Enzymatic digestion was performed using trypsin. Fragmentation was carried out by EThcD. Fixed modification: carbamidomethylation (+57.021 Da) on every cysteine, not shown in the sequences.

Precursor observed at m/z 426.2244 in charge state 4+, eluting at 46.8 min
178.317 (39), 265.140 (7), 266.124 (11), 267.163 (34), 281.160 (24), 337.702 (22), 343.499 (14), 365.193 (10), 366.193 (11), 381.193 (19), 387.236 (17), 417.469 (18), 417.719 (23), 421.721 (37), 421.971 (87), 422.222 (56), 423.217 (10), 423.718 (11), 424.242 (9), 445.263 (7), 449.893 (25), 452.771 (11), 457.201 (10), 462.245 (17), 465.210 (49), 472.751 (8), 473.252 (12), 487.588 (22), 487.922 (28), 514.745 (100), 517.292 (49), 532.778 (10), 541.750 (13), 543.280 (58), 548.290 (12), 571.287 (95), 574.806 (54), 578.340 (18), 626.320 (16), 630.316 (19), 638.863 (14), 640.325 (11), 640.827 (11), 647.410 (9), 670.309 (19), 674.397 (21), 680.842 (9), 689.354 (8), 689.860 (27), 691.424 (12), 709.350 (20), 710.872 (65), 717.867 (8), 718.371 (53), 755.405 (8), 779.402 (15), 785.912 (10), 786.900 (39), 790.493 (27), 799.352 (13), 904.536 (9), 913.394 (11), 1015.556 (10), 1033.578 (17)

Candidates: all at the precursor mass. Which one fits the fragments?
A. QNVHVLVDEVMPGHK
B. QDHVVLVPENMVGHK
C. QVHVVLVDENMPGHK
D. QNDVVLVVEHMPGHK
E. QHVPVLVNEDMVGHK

Candidate E.

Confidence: 0.99
Peak labels: y9^2+ = 514.745 | y10^2+ = 571.287 | precursor-NH3^4+ = 421.971 | z13^2+ = 710.872 | precursor-NH3^4+ M+1 = 422.222 | c10^2+ = 574.806 | c13^2+ = 718.371 | c9^2+ = 517.292 | y8^2+ = 465.210 | c14^2+ = 786.900 | precursor-H2O^4+ = 421.721 | c7 = 790.493 | c12^2+ = 689.860 | b5^2+ = 281.160 | b6^2+ = 337.702 | b6 = 674.397 | z6 = 670.309 | y10^3+ = 381.193 | c5 = 578.340 | c9 = 1033.578 | b7^2+ = 387.236 | b4 = 462.245 | z14^2+ = 779.402 | y9^3+ = 343.499 | z7 = 799.352 | c6 = 691.424 | b2 = 266.124 | c11^2+ M+1 = 640.827 | c8^2+ = 452.771 | z8 = 913.394 | c11^2+ = 640.325 | z8^2+ = 457.201 | b3 = 365.193 | c8 = 904.536 | z4 = 424.242